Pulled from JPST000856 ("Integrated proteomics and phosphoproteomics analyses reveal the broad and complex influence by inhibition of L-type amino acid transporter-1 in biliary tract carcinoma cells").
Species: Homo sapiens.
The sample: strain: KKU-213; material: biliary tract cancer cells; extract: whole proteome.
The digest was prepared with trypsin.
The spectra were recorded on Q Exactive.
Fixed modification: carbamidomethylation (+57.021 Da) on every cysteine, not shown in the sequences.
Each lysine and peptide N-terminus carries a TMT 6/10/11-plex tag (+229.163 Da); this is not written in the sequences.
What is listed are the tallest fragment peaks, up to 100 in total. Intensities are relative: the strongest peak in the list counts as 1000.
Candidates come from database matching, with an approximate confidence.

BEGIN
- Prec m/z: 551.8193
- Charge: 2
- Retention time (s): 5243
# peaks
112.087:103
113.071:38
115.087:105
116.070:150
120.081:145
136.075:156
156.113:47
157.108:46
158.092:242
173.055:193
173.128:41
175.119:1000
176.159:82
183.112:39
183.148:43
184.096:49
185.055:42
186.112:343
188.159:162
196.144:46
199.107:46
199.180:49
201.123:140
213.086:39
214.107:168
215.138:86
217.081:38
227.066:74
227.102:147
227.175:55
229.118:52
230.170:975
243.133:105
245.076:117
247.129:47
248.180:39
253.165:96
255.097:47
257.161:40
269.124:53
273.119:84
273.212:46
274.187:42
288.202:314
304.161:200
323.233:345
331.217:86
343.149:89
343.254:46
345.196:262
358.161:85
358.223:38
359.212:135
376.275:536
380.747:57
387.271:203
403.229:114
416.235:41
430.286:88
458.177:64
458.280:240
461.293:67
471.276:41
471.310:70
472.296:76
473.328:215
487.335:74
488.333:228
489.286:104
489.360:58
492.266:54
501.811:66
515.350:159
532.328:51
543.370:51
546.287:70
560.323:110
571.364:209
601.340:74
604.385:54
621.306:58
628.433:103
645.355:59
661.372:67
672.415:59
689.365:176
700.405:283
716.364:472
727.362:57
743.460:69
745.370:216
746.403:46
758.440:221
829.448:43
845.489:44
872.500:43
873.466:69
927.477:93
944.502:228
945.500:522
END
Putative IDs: {"DLIEEVR": "weak", "DILEEVR": "weak"}
These differ only by I and L, which have the same mass.
Precursor neutral mass: 1101.624 Da
Matched peaks under the best match: imm R-NH3 at 112.087, y1-H2O+ at 157.108, y1-NH3+ at 158.092, y1+ at 175.119, intact tag at 230.170, y2-NH3+ at 257.161, y2+ at 274.187, b1+ at 345.196, internal EEV at 358.161, y3+ at 403.229, a2+ at 430.286, b2+ at 458.280, a3+ at 543.370, b3+ at 571.364, y5+ at 645.355, a4+ at 672.415, b4+ at 700.405, y6+ at 758.440, b5+ at 829.448